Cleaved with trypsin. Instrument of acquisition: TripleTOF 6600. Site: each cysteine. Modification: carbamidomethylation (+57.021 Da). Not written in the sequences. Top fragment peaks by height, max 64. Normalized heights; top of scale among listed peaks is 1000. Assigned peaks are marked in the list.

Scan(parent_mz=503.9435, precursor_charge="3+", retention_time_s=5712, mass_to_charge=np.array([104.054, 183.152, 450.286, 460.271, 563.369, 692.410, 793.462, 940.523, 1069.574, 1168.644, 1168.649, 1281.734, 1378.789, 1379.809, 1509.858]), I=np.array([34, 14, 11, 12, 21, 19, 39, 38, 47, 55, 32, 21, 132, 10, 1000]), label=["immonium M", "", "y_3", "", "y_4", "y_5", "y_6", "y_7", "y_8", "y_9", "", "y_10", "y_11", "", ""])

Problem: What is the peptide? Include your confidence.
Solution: MPIVEFTELFKR (near certain)

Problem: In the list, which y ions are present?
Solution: y3, y4, y5, y6, y7, y8, y9, y10 and y11.

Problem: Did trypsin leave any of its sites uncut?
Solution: 1, C-terminal to K11.

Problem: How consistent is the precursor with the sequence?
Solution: Error +1.7 ppm vs. calculated m/z 503.9427.

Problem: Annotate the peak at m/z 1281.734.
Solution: The peak at m/z 1281.734 is assigned to y_10, which represents the last 10 residues (IVEFTELFKR), charge 1+.